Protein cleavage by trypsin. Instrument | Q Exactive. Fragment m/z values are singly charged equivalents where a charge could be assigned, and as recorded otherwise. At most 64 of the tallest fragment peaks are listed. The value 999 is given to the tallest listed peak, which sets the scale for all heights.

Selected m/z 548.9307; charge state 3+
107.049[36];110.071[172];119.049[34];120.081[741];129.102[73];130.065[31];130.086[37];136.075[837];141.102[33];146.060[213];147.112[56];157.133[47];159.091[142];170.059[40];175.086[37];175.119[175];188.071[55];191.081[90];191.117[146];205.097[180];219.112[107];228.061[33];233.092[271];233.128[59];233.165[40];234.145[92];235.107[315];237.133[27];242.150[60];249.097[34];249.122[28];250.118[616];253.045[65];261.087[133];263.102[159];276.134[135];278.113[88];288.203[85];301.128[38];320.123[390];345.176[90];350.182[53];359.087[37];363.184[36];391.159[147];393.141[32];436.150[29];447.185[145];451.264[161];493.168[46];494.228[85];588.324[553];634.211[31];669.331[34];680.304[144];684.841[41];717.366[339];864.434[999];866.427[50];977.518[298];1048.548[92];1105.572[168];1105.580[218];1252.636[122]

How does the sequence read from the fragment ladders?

The precursor m/z of 548.9307 at charge 3+ translates to a neutral mass of 1643.770 Da.

From a start of water plus a proton (19.018), the y ions read from the C-terminal end:
y1 175.119: +156.101 = R
y2 288.203: +113.084 = L/I
y3 451.264: +163.061 = Y
y4 588.324: +137.060 = H
y5 717.366: +129.042 = E
y6 864.434: +147.068 = F
y7 977.518: +113.084 = L/I
y8 1048.548: +71.030 = A
y9 1105.580: +57.032 = G
y10 1252.636: +147.056 = F
The gap from the last y ion to the whole peptide (MH+) is 392.14, which corresponds to residues not identified by this step

Series: b; read from: N-terminus; start: a proton (1.007):
b2 278.113: +277.106 = maybe N + Y; order not shown
b3 393.141: +115.028 = D

Putting the steps together: <277.106>DFGALFEHYLR. This is not a full sequence. Read L as L or I.

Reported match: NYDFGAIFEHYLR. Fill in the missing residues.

Gap 277.106 -> NY (277.106)
Whole peptide: calculated 1643.773 Da, measured 1643.770.

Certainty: 99%
Ion assignments: y1 = 175.119, y2 = 288.203, y3 = 451.264, y4 = 588.324, y5 = 717.366, y6 = 864.434, y7 = 977.518, y8 = 1048.548, y9 = 1105.580, y10 = 1252.636, b2 = 278.113, b3 = 393.141, y5-H2O^2+ = 350.182, b2-NH3 = 261.087, a2 = 250.118, internal-FG = 205.097, internal-DF-CO = 235.107, internal-GAI = 242.150, internal-DF = 263.102, internal-FGA = 276.134, internal-HY = 301.128, internal-DFG = 320.123, internal-DFGA = 391.159, Imm-H = 110.071, Imm-F = 120.081, Imm-Y = 136.075